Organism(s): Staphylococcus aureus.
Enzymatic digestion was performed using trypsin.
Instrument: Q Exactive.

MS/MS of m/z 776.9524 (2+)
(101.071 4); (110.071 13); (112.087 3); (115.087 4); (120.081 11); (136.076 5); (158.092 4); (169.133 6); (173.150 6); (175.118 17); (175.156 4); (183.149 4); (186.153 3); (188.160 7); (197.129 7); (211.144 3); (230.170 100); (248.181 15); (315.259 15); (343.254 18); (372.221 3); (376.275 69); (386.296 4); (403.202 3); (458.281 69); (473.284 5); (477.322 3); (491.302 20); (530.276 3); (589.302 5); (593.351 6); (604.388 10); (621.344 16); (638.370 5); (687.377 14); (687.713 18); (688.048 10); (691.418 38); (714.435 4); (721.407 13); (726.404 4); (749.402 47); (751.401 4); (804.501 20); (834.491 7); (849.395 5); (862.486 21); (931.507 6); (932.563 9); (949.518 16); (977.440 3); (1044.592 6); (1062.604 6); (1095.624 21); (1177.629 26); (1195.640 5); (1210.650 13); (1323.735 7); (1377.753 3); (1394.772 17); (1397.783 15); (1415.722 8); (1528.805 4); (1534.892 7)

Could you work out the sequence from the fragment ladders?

The precursor m/z of 776.9524 at charge 2+ translates to a neutral mass of 1551.890 Da.

y ions, from the C-terminus, starting at water plus a proton (19.018):
y1 376.275: +357.257 = K(+229.16)
y2 491.302: +115.027 = D
y3 604.388: +113.086 = L/I
y4 691.418: +87.030 = S
y5 804.501: +113.083 = L/I
y6 932.563: +128.062 = Q
y7 1095.624: +163.061 = Y
y8 1210.650: +115.026 = D
Intact peptide (MH+) less the final y ion: 342.25 = L/I with the terminal +229.16

b ladder as read from the N-terminus, with a proton (1.007) as the base:
b1 343.254: +342.247 = L/I with the terminal +229.16
b2 458.281: +115.027 = D
b3 621.344: +163.063 = Y
b4 749.402: +128.058 = Q
b5 862.486: +113.084 = L/I
b6 949.518: +87.032 = S
b7 1062.604: +113.086 = L/I
b8 1177.629: +115.025 = D
Between the last b ion and the whole peptide (MH+ - H2O): 357.26 = K(+229.16)

The match is (tmt)-LDYQISIDK(tmt) (calculated mass 1551.891 Da). The masses do not tell L from I, so that choice is not read from the ladders.

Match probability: 99%
Annotation: {"376.275": "y1", "491.302": "y2", "604.388": "y3", "691.418": "y4", "804.501": "y5", "932.563": "y6", "1095.624": "y7", "1210.650": "y8", "343.254": "b1", "458.281": "b2", "621.344": "b3", "749.402": "b4", "862.486": "b5", "949.518": "b6", "1062.604": "b7", "1177.629": "b8", "931.507": "b6-H2O", "1044.592": "b7-H2O", "315.259": "a1", "593.351": "a3", "721.407": "a4", "834.491": "a5", "101.071": "Q immonium", "136.076": "Y immonium", "230.170": "intact tag"}